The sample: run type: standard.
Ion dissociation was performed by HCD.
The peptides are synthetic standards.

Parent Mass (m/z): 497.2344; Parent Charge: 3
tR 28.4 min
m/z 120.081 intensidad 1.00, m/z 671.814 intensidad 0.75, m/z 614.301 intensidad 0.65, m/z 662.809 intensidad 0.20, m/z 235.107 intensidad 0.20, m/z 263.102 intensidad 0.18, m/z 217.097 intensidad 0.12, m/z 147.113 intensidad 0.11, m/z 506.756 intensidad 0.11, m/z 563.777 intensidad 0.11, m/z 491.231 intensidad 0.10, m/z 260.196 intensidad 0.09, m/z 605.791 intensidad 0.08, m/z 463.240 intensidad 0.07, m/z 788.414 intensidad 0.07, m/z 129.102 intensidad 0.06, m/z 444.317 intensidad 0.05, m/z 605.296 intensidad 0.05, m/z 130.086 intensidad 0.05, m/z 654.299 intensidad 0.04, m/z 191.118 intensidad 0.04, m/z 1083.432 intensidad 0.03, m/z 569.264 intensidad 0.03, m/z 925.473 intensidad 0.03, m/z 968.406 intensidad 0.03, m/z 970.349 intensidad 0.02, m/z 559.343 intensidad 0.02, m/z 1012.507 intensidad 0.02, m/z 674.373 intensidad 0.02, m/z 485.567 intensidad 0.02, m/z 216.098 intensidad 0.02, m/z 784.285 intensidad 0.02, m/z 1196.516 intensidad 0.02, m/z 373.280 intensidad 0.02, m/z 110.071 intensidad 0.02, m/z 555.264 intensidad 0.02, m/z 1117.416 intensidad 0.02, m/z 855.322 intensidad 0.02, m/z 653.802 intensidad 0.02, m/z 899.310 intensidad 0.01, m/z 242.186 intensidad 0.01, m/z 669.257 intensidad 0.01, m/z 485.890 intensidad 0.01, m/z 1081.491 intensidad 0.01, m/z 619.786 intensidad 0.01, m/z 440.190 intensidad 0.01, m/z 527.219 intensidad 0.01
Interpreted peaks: y1 +K (147.11) | y2 +L (260.20) | y3 +L (373.28) | y4 +A (444.32) | y5 +D (559.34) | y6 +D (674.37) | y7 +N (788.41) | y8 +H (925.47) | y8(2+) (463.24) | y9 +S (1012.51) | y9(2+) (506.76) | y10(2+) +N (563.78) | y11(2+) +T (614.30) | y12(2+) +D (671.81) | b2 +FD (263.10) | b10 (1117.42) | y1-18 (129.10) | y1-17 (130.09) | y2-18 (242.19) | y10-17(2+) (555.26) | y11-18(2+) (605.30) | y11-17(2+) (605.79) | y12-18(2+) (662.81) | a2 (235.11) | p-18(3+) (491.23) | TN internal (216.10) | TNSH internal (440.19) | H immonium (110.07) | F immonium (120.08)
Possible peptides:
#1 FDTNSHNDDALLK, secure
PTMs: none
Intensity explained: 90%
Bonds covered: 12 of 12
Observed mass: 1488.681 Da
Residues whose order the peaks leave open: none